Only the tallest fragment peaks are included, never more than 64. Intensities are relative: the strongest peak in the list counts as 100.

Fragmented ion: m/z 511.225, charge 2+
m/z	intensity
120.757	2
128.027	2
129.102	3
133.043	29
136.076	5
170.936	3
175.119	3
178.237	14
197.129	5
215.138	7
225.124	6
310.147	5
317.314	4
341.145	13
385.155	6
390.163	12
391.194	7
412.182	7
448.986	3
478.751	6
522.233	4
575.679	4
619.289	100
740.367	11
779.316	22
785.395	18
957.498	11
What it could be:
#1 ELC[Carbamidomethyl]PMSER	99%
Modified residues: carbamidomethylation on C3 | Calculated mass: 1020.4369 Da | Explained intensity: 64% | Backbone bonds with an ion: 5 of 7
Marked peaks:
m/z 133.04: C(cam) immonium
m/z 175.12: y1
m/z 215.14: a2
m/z 225.12: b2-H2O
m/z 310.15: y5++
m/z 385.16: b3-H2O
m/z 390.16: y6++
m/z 391.19: y3
m/z 522.23: y4
m/z 619.29: y5
m/z 779.32: y6

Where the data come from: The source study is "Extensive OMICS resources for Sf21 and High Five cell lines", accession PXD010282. The study covers Spodoptera frugiperda and Trichoplusia ni. Sample conditions: strain: High Five; material: cells; extract: tryptic peptides, high pH reversed-phase prefractionated; method: MaxQuant Andromeda peak list, HCD FTMS. Digestion protease: trypsin. Charge deconvolution was applied to those fragments whose charge was readable.